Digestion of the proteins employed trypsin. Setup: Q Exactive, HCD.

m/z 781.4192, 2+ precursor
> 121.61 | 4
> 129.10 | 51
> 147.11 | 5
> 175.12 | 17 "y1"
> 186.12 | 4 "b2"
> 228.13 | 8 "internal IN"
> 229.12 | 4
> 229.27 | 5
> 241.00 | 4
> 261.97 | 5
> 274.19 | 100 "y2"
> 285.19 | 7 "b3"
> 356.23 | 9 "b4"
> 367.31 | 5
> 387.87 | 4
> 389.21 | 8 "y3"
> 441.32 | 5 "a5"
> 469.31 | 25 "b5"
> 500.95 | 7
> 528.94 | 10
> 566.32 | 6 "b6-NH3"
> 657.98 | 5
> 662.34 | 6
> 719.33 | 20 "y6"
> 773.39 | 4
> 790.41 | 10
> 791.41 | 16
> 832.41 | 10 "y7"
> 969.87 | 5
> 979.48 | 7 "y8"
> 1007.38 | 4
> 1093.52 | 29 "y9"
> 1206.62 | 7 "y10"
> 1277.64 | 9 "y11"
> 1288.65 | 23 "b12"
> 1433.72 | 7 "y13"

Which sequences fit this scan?
KGVAINFLTNDDVR, 99%

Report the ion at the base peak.
What appears at m/z 274.19 is y2, namely the last 2 residues (VR), charge 1+.

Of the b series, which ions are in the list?
b2, b3, b4, b5 and b12.

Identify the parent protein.
RNA helicase (TRIADDRAFT_38231, B3S7L7, Trichoplax adhaerens), residues 183 to 196.